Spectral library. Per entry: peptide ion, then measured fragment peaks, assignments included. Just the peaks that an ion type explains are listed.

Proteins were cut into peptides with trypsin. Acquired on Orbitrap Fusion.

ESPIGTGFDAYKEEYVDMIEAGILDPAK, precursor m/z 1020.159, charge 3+
183.149	26	int(PI-28)
211.144	11	int(PI)
296.123	20	b3-18
315.202	85	y3
399.223	12	a4
427.216	9	b4
430.229	27	y4
543.315	18	y5
567.284	11	b6-18
656.395	15	y6
713.419	64	y7
784.457	61	y8
895.482	8	y9-18
913.496	100	y9
942.432	9	b17-18^2
948.137	11	y26^3
951.422	24	b17^2
1026.581	52	y10
1138.519	11	b11
1157.615	25	y11
1237.579	21	y22^2
1272.644	52	y12
1316.623	48	y24^2
1371.703	22	y13
1534.766	12	y14
Confidence: 99%

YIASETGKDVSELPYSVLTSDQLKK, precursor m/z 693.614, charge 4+
249.160	100	a2
277.154	25	b2
689.881	47	y12^2
718.406	14	y6
722.333	28	b7
808.757	12	y22^3
819.456	37	y7
827.411	22	b15^2
832.434	80	y23^3
854.460	8	y15^2
932.538	29	y8
961.500	7	y17^2
1031.608	11	y9
1281.694	8	y11
1378.752	17	y12
Confidence: 99%